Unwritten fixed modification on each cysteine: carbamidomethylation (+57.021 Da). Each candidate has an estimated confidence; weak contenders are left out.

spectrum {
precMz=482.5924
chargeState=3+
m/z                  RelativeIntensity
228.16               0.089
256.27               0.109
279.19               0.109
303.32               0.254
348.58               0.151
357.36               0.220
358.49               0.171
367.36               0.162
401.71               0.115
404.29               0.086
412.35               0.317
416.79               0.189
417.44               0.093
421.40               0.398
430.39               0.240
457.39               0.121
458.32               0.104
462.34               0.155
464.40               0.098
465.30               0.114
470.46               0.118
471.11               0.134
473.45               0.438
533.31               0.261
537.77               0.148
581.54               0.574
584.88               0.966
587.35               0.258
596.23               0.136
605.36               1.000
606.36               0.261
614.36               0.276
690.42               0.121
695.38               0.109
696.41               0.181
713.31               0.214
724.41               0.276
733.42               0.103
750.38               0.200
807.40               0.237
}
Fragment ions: {"y_5^2": 303.32, "b_6^2": 357.36, "y_6^2": 367.36, "b_7-H2O^2": 412.35, "y_7^2": 416.79, "b_7^2": 421.40, "y_8^2": 473.45, "y_9^2": 537.77, "y_5-H2O": 587.35, "b_5-H2O": 596.23, "y_5": 605.36, "y_5 M+1": 606.36, "b_5": 614.36, "b_6": 713.31, "y_6": 733.42}
Best candidate: ELEEIVQPIM[Oxidation]TK
Confidence: good
Molecular formula: C63H108N14O22S
Calculated monoisotopic mass: 1444.7483 Da
Precursor error: +4.9 ppm
Intensity explained: 47%
Measured neutral mass: 1444.755 Da
Residues whose order the peaks leave open: E1-E3, P8-K12

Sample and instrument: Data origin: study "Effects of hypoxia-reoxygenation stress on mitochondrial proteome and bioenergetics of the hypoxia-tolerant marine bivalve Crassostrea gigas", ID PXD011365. Origin (species): Magallana gigas. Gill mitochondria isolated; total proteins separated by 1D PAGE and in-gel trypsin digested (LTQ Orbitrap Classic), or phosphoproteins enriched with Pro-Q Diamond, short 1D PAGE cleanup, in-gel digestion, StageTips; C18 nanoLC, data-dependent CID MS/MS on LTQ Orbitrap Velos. Sample conditions: material: gill mitochondria; extract: phosphoprotein-enriched mitochondrial proteins. Enzyme: trypsin. MS2 resolution: low (0.5 m/z tolerance).